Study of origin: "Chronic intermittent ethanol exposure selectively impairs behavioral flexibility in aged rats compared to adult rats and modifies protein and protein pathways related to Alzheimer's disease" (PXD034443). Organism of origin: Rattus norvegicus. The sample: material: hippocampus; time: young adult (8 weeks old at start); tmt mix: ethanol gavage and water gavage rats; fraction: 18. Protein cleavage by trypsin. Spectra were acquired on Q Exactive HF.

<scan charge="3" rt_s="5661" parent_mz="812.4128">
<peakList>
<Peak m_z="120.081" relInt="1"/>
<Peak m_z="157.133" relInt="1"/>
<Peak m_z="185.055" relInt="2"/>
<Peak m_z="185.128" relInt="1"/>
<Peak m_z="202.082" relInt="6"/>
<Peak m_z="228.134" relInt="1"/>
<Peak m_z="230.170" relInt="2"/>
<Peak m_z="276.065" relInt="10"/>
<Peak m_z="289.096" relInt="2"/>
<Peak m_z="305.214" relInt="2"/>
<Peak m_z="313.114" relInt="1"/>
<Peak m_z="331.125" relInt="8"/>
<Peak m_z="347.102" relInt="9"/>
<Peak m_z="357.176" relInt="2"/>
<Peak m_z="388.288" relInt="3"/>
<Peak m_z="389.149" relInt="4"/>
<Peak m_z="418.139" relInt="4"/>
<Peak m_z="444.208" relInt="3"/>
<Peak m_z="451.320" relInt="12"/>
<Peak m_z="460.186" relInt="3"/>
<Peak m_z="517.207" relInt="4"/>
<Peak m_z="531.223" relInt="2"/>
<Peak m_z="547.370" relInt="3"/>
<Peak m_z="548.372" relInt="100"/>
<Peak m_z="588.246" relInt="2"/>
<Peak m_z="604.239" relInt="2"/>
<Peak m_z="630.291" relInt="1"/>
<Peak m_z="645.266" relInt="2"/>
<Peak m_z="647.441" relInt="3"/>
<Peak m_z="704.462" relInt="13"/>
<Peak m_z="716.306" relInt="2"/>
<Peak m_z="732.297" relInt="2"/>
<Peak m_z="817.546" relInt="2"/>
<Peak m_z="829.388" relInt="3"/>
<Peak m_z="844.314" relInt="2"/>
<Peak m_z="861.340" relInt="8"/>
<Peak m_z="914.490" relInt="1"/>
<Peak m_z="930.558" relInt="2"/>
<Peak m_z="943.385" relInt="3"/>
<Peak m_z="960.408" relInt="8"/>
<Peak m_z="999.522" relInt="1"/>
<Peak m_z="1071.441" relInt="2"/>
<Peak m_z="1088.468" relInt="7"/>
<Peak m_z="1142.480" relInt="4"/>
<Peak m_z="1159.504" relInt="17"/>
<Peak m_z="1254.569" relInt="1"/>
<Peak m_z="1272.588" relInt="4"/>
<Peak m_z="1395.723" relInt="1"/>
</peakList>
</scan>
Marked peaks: 157.133 int(AI-CO) | 185.055 b2-NH3 | 185.128 int(AI) | 202.082 b2 | 228.134 int(VQ) | 276.065 int(C(+57.02)D) | 289.096 int(C(+57.02)Q) | 305.214 tag ion | 313.114 b3-H2O | 331.125 b3 | 347.102 int(C(+57.02)DA) | 357.176 int(QEV) | 389.149 int(IC(+57.02)D) | 418.139 int(C(+57.02)QE) | 444.208 b4 | 451.320 y1 | 460.186 int(AIC(+57.02)D) | 517.207 int(C(+57.02)QEV) | 531.223 int(EIC(+57.02)Q) | 548.372 y2 | 604.239 b5 | 647.441 y3 | 704.462 y4 | 732.297 b6 | 817.546 y5 | 844.314 b7-NH3 | 861.340 b7 | 943.385 b8-NH3 | 960.408 b8 | 1071.441 b9-NH3 | 1088.468 b9 | 1142.480 b10-NH3 | 1159.504 b10 | 1254.569 b11-H2O | 1272.588 b11
Interpretation: NSEIC(+57.02)QEVQAIC(+57.02)DALGVPK(+304.21)
Posterior probability: 99%
Other possibilities: none close
Theoretical neutral mass: 2434.2157 Da; Matched intensity: 91%; Bonds covered: 15 of 18; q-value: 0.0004; Order not shown by the fragments: N1-S2, C12-A14